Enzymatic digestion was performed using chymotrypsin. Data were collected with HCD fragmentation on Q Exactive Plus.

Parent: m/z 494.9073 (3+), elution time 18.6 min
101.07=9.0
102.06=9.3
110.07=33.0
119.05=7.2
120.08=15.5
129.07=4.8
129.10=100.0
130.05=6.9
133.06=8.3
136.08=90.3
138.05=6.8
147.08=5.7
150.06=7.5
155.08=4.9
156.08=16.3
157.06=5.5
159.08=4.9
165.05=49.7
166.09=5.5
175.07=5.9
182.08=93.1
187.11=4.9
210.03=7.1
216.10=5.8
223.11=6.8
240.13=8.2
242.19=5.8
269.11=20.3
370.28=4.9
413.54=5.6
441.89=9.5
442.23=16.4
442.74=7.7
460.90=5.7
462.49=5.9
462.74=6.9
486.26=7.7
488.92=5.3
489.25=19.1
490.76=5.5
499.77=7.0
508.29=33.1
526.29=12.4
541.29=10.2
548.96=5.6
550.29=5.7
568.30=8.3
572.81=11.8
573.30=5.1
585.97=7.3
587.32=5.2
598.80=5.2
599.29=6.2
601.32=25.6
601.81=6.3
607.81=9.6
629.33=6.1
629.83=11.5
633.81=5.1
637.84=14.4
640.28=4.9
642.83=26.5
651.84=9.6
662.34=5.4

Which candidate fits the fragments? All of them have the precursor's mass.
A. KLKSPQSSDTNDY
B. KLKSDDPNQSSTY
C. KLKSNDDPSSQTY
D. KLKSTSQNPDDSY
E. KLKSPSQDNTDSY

It is E, KLKSPSQDNTDSY. Matched b and y ion counts: 4 for A, 3 for B, 3 for C, 6 for D and 8 for E.

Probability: 99%
Peak labels:
m/z 101.07: Imm-Q
m/z 136.08: Imm-Y
m/z 182.08: y1
m/z 242.19: b2
m/z 269.11: y2
m/z 370.28: b3
m/z 442.74: b8++
m/z 490.76: b9-H2O++
m/z 499.77: b9++
m/z 541.29: b10-H2O++
m/z 550.29: b10++
m/z 598.80: b11-H2O++
m/z 599.29: b11-NH3++
m/z 607.81: b11++